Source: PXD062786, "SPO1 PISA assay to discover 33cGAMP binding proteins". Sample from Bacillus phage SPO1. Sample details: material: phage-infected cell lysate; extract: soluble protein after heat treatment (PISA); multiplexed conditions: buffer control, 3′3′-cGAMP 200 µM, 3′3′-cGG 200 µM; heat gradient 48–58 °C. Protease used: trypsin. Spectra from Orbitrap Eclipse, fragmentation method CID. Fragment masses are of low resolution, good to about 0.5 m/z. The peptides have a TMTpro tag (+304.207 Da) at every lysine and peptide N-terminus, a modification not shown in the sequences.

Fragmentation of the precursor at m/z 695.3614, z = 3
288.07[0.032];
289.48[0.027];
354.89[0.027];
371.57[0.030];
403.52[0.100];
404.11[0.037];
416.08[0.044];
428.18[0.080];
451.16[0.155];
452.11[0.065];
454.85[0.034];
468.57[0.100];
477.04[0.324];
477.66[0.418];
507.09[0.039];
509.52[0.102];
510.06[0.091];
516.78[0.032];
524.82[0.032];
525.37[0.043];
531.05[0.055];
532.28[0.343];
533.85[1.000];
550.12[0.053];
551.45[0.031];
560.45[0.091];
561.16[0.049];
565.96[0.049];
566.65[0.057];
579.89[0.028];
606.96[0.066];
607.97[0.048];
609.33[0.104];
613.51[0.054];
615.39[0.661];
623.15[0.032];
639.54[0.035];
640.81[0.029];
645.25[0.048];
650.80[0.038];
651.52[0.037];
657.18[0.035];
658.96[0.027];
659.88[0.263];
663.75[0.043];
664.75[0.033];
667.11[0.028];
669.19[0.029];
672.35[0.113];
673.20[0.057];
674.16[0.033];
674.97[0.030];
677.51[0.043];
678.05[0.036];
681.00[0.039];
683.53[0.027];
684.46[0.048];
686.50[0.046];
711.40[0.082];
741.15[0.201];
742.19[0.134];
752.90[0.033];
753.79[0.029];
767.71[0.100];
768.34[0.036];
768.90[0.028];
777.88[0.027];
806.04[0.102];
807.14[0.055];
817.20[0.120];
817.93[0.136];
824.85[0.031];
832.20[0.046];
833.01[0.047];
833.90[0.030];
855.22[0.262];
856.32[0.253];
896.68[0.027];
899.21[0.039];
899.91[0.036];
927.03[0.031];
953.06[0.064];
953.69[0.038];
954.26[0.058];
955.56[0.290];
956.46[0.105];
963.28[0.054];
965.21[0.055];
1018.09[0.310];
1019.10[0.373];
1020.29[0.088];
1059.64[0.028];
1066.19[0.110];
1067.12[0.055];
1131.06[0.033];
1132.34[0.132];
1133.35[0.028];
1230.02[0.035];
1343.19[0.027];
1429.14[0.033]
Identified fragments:
mz,ion
416.08,y3
531.05,y4
741.15,y6
855.22,y7
428.18,y7^2
1018.09,y8
509.52,y8^2
639.54,y10^2
507.09,b2
806.04,b5
403.52,b5^2
953.06,b6
477.04,b6^2
1066.19,b7
533.85,b7^2
615.39,b8^2
672.35,b9^2
955.56,b14^2
807.14,b5 iso1
1067.12,b7 iso1
Possible sequences: {"SDANNFIYNPLDQLR": "90%"}
Modifications: only the fixed ones
Calculated mass: 2083.0659 Da
Intensity explained: 42%
Bond coverage: 9 of 14
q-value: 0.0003
Protein match: Deoxyuridylate hydroxymethyltransferase (P31654)
Protein positions: 112-126
Protein's organism: Bacillus phage
Measured neutral mass: 2083.062 Da